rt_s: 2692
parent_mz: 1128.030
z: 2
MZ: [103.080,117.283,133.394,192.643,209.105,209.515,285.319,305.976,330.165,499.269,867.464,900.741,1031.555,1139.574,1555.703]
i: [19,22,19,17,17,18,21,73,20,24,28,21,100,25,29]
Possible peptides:
  SIEELQDWDGQSPATVSHQK (fairly confident)
Molecular formula: C96H147N27O36
Calculated mass: 2254.0502 Da
Bond coverage: 4 of 19
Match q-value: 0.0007
Protein match: Dihydropyrimidine dehydrogenase [NADP(+)] (DPYD, Q12882)
Protein's organism: Homo sapiens
Stretches of unproven order: S1-E3, E4-Q6, D7-D9, G10-S12, P13-K20
What each peak is:
  1555.70 y14
  867.46 y8
  1139.57 y11
  330.17 b3

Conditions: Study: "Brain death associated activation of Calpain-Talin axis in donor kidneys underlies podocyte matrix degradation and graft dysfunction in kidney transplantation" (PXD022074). Sample origin: Homo sapiens. The peptides result from digestion with trypsin. Which instrument? Q Exactive HF.